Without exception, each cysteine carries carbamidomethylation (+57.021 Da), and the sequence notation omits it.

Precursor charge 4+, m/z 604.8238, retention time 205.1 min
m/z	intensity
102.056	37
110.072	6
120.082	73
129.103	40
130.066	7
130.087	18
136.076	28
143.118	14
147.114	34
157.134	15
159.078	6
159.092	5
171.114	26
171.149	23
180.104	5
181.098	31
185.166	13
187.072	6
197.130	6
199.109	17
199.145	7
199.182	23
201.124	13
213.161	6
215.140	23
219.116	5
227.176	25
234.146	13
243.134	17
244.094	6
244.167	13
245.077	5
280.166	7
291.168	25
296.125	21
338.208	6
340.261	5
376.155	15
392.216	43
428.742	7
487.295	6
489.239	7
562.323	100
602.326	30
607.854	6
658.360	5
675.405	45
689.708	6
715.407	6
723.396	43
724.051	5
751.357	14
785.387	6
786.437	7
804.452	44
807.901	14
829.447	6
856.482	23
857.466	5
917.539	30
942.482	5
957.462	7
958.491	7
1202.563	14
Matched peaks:
- Imm-E, 102.056
- y(1)-H2O, 129.103
- y(1)-NH3, 130.087
- LG-CO internal, 143.118
- y(1), 147.114
- TG internal, 159.078
- LG internal, 171.114
- PT-H2O internal, 181.098
- VL-CO internal, 185.166
- IT-H2O internal, 197.130
- PT internal, 199.109
- a(2), 199.182
- TV internal, 201.124
- VL internal, 213.161
- IT internal, 215.140
- b(2), 227.176
- y(2), 234.146
- LE internal, 243.134
- NE internal, 244.094
- ED internal, 245.077
- y(3), 291.168
- y(7)^2+, 338.208
- b(3), 340.261
- LM(+15.99)D internal, 376.155
- y(4), 392.216
- b(4), 487.295
- LLM(+15.99)D internal, 489.239
- y(6), 562.323
- b(5), 602.326
- y(12)^2+, 607.854
- y(7), 675.405
- b(6), 715.407
- y(8)-H2O, 786.437
- y(8), 804.452
- b(7), 829.447
- y(9), 917.539
- b(8), 958.491
- b(10), 1202.563
Match: ILLM(+15.99)DLNEEDPTVLELGITGSK
Estimated probability: 0.99
Next best: n/a
Modifications: oxidation on M4 | Molecular formula: C105H178N24O38S | Monoisotopic mass: 2415.2455 Da | Intensity explained: 68% | Bonds covered: 16 of 21 | From protein: Serum paraoxonase/arylesterase 1 (PON1, P27169) | Location: 85-106 | Species: Homo sapiens | Residues whose order the peaks leave open: E9-D10, P11-V13, G17-I18

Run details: The specimen is from Homo sapiens. Recorded for this sample: method: Q Exactive, LC-MS/MS. Protein cleavage by trypsin. Fragmentation: HCD.